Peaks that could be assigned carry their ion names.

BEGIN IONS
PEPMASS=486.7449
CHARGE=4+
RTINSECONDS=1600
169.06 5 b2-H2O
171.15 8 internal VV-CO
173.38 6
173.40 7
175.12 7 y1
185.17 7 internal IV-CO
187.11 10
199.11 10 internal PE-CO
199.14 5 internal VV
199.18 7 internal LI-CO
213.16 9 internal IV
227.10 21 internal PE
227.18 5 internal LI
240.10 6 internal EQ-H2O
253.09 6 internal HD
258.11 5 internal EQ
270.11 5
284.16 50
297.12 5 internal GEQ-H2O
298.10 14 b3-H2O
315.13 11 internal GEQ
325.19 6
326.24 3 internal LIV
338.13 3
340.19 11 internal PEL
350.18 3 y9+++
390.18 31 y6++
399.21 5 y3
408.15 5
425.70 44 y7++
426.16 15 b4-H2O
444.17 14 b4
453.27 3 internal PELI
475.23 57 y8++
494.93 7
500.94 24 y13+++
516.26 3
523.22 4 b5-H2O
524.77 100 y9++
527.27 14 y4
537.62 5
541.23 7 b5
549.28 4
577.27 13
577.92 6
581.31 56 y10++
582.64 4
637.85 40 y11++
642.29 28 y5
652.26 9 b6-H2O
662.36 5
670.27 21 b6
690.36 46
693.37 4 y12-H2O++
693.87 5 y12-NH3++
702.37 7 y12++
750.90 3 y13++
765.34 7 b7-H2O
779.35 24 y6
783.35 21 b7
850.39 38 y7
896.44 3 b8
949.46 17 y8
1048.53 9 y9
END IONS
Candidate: EGEQPELIVVAHDQSHR (99%)
Mods: none
Molecular formula: C82H130N26O29
Theoretical neutral mass: 1942.9497 Da
Share of listed intensity explained: 81%
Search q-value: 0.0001
Source protein: Phage-like baseplate assembly protein (FEAC_27600, A0A0D8FQF9)
Protein's organism: Ferrimicrobium acidiphilum
Measured neutral mass: 1942.950 Da

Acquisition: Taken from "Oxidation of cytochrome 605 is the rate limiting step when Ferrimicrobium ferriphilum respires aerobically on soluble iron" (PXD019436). Source species: Ferrimicrobium acidiphilum DSM 19497. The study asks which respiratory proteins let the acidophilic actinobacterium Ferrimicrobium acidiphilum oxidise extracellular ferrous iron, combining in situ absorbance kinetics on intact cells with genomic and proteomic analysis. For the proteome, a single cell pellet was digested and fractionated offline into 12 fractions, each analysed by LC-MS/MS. Recorded for this sample: run type: fraction series; strain: DSM 19497; material: cells; fraction: basic reverse phase fraction 04. Protein digestion was performed with trypsin. Fragmentation by HCD; spectra measured on Orbitrap Fusion.